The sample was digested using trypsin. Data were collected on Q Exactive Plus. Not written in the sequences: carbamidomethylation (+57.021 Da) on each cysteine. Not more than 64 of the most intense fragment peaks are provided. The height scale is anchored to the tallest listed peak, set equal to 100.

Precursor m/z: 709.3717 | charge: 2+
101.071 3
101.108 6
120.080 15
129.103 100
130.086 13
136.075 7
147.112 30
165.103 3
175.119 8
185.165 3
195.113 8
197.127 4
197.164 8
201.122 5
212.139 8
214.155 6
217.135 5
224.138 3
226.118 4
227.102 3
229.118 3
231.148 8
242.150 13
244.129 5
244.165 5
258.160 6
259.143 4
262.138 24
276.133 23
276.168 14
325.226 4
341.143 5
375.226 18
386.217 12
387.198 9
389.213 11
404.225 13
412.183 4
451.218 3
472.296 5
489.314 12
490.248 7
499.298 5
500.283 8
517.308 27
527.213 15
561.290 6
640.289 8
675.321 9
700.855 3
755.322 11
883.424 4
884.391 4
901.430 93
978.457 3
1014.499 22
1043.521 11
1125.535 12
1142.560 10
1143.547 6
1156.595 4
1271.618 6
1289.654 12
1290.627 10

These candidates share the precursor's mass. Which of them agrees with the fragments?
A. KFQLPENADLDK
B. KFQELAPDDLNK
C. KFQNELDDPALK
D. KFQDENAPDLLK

Option A, KFQLPENADLDK.

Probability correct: 99%
Annotation:
m/z 101.07: Q immonium
m/z 101.11: a1
m/z 120.08: F immonium
m/z 129.10: y1-H2O
m/z 130.09: y1-NH3
m/z 147.11: y1
m/z 201.12: internal DL-CO
m/z 214.16: internal QL-CO
m/z 227.10: internal PE
m/z 229.12: internal DL
m/z 242.15: internal QL
m/z 244.13: y2-H2O
m/z 258.16: b2-H2O
m/z 259.14: b2-NH3
m/z 262.14: y2
m/z 276.13: internal FQ
m/z 276.17: b2
m/z 341.14: internal PEN
m/z 375.23: y3
m/z 386.22: b3-H2O
m/z 387.20: b3-NH3
m/z 389.21: internal FQL
m/z 404.23: b3
m/z 412.18: internal PENA
m/z 451.22: y8^2
m/z 489.31: a4
m/z 490.25: y4
m/z 499.30: b4-H2O
m/z 500.28: b4-NH3
m/z 517.31: b4
m/z 561.29: y5
m/z 640.29: internal PENADL
m/z 675.32: y6
m/z 700.86: prec-NH3^2
m/z 883.42: y8-H2O
m/z 884.39: y8-NH3
m/z 901.43: y8
m/z 1014.50: y9
m/z 1043.52: b9
m/z 1125.54: y10-NH3
m/z 1142.56: y10
m/z 1156.60: b10
m/z 1271.62: b11
m/z 1289.65: y11